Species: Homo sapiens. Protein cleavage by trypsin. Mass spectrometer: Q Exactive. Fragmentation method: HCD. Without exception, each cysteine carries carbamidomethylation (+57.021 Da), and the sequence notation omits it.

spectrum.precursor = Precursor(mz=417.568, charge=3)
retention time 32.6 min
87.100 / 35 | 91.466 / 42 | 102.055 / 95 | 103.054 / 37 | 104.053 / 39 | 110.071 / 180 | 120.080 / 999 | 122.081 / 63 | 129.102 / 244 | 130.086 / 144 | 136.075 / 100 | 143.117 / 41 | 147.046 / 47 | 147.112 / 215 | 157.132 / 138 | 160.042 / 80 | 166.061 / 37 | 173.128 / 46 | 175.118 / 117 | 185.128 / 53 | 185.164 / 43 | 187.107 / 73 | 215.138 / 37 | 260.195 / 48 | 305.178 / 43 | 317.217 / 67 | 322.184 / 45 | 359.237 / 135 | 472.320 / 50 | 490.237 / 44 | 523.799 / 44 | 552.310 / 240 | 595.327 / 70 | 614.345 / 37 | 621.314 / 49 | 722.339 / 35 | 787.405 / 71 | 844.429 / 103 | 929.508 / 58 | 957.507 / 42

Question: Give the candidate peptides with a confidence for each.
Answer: {"FGYRLPAEGLK": "confident"}

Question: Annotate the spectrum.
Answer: 102.055 imm. E; 120.080 imm. F; 129.102 y1-H2O; 130.086 y1-NH3; 136.075 imm. Y; 147.112 y1; 260.195 y2; 317.217 y3; 523.799 y9++; 552.310 y10++; 614.345 y6

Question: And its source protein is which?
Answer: E3 ubiquitin-protein ligase RNF13 (RNF13, O43567), residues 55 to 65.

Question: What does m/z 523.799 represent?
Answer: m/z 523.799 is due to y9++, that is, the last 9 residues (YRLPAEGLK), charge 2+.